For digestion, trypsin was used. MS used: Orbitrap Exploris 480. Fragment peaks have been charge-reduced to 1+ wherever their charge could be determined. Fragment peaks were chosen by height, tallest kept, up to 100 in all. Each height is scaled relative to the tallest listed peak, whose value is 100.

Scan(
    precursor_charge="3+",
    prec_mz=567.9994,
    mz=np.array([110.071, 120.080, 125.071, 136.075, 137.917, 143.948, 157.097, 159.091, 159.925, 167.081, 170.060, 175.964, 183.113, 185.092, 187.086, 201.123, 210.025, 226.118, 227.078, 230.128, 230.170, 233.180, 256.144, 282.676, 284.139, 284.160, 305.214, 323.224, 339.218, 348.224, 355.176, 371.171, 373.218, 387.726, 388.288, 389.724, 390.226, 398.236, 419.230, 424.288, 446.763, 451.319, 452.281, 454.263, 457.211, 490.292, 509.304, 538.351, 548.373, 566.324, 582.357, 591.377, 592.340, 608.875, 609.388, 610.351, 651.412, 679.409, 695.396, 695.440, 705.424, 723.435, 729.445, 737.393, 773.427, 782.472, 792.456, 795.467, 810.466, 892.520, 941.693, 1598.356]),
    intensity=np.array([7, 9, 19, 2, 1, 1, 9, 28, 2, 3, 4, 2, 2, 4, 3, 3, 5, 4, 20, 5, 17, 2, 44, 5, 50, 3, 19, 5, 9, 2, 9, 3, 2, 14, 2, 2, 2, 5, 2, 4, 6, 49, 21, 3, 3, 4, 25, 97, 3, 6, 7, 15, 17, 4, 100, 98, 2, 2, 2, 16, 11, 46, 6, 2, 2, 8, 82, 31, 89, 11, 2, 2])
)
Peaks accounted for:
y1 451.319
y2 538.351
y3 609.388
y4 795.467
y4++ 398.236
y5 892.520
y5++ 446.763
b1 452.281
b2 509.304
b3 610.351
b4 723.435
b5 810.466
y3-H2O 591.377
y4-NH3++ 389.724
b3-H2O 592.340
b4-H2O 705.424
b5-H2O 792.456
a1 424.288
a3 582.357
a4 695.440
a5 782.472
int. SP-CO 157.097
int. SP-H2O 167.081
int. IS-H2O 183.113
int. SP 185.092
int. IS 201.123
int. PW-CO 256.144
int. PW 284.139
int. PWA 355.176
int. SPW 371.171
immonium F 120.080
immonium W 159.091
cleaved tag 305.214
Call: [+304.2071]-FGTISPWASK[+304.2071]
Conf.: 99%
PTMs: a TMTpro tag on the N-terminus and a TMTpro tag on K10
Backbone bonds with an ion: 9 of 9
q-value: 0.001
Measured neutral mass: 1700.976 Da
Order not fixed by the main ion series: none